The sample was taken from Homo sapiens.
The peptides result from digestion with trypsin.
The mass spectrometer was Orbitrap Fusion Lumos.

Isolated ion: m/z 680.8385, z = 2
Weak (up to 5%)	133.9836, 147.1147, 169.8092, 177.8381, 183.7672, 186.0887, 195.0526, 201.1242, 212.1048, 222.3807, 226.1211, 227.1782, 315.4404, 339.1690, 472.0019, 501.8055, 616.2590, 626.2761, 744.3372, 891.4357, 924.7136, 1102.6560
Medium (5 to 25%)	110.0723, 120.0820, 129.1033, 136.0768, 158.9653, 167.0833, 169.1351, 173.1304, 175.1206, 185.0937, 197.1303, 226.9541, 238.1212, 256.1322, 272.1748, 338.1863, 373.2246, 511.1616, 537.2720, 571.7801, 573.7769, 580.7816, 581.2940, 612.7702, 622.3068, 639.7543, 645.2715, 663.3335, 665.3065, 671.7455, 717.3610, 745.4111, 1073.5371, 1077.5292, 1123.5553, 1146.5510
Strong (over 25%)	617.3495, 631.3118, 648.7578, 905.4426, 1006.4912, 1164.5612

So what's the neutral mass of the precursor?
The m/z less the proton mass (1.00728), all multiplied by 2, is 1359.662 Da.

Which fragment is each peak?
[(175.1206, "y1 +R"), (272.1748, "y2 +P"), (373.2246, "y3 +T"), (617.3495, "y5 +PF"), (745.4111, "y6 +Q"), (905.4426, "y7 +C(+57.02)"), (1006.4912, "y8 +T"), (1077.5292, "y9 +A"), (1164.5612, "y10 +S"), (631.3118, "y11(2+) +P"), (197.1303, "b2 +VP"), (744.3372, "b7"), (1146.5510, "y10-H2O"), (573.7769, "y10-H2O(2+)"), (622.3068, "y11-H2O(2+)"), (169.1351, "a2"), (167.0833, "int(PS-H2O)"), (185.0937, "int(PS)"), (226.1211, "int(QP)"), (238.1212, "int(PSA-H2O)"), (256.1322, "int(PSA)"), (645.2715, "int(PSATC(+57.02)Q)"), (120.0820, "imm(F)")]

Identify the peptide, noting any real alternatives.
VPSATC(+57.02)QPFTPR
Confidence: firm